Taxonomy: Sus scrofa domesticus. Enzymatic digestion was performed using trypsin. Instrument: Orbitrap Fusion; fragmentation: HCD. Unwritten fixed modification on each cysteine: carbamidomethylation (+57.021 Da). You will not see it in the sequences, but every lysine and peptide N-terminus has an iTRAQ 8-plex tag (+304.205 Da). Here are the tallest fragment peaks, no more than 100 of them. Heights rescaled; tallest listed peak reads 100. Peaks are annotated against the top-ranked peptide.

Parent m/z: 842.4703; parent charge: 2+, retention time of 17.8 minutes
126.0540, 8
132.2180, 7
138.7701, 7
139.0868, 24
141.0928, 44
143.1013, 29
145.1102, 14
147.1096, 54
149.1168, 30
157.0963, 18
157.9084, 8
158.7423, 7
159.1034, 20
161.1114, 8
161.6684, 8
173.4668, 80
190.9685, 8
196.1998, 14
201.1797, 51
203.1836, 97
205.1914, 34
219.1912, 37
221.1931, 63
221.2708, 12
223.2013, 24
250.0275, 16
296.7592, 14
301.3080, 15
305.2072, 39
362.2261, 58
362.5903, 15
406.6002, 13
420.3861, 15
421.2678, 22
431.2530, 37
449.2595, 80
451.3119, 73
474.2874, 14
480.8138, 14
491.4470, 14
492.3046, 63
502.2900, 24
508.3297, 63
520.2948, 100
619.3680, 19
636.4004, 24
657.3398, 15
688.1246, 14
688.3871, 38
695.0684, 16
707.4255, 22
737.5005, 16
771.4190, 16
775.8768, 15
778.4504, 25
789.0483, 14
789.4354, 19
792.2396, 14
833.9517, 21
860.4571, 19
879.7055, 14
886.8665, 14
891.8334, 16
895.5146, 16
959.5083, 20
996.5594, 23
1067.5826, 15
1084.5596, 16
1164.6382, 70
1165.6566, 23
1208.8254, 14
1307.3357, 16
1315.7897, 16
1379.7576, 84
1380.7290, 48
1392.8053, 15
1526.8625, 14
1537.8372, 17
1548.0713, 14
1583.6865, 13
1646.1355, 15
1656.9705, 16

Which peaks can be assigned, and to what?
520.2948 → b3
449.2595 → b2
451.3119 → y1
1164.6382 → y9
508.3297 → y2
492.3046 → a3
362.2261 → b1
305.2072 → intact tag
688.3871 → b5
431.2530 → b2-H2O
636.4004 → y3
502.2900 → b3-H2O
996.5594 → y7
707.4255 → y4
421.2678 → a2
833.9517 → p-NH3++
959.5083 → b8-H2O
619.3680 → y3-NH3
789.4354 → b6
895.5146 → y6
771.4190 → b6-H2O
1067.5826 → y8

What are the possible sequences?
GSAPATSTAQGK - near certain

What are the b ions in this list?
b1, b2, b3, b5 and b6.

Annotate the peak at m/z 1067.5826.
m/z 1067.5826 represents y8, namely the last 8 residues (ATSTAQGK), charge 1+.

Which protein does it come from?
Ribosome-binding protein 1 (RRBP1, A0A0B8RVJ1), residues 189 to 200.